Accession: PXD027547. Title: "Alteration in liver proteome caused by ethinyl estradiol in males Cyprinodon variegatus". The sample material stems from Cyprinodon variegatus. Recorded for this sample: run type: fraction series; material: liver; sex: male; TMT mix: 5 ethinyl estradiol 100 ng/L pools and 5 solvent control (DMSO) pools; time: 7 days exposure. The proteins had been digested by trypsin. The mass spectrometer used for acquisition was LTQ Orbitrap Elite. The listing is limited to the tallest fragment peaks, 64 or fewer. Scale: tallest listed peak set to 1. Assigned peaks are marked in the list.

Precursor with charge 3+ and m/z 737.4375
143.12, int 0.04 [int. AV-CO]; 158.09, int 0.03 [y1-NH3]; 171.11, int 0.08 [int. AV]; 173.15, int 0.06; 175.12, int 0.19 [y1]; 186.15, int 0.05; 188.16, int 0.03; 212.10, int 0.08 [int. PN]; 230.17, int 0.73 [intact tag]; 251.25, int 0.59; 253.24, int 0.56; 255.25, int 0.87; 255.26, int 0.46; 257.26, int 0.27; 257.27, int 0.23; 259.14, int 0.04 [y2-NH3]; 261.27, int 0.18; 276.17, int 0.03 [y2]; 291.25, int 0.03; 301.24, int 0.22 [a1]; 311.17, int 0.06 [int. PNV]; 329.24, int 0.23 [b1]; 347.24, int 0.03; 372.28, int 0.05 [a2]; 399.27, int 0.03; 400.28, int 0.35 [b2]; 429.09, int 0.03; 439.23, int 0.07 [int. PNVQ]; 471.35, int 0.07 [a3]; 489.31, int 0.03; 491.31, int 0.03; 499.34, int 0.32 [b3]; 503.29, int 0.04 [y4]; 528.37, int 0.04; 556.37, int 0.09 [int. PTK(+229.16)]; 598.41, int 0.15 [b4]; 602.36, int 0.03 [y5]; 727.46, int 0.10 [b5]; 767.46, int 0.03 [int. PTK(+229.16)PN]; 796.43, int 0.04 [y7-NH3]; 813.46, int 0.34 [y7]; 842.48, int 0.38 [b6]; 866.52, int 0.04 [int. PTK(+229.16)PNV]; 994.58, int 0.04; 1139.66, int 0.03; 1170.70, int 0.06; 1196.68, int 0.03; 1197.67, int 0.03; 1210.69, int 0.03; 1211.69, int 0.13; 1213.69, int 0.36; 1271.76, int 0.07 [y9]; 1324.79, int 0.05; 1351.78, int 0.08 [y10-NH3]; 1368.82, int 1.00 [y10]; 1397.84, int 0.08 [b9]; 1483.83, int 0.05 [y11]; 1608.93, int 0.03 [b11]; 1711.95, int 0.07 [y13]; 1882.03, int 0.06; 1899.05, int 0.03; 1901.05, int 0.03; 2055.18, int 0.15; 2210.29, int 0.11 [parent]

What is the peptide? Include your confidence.
(+229.16)-VAVVEDPTK(+229.16)PNVQVTR (99%)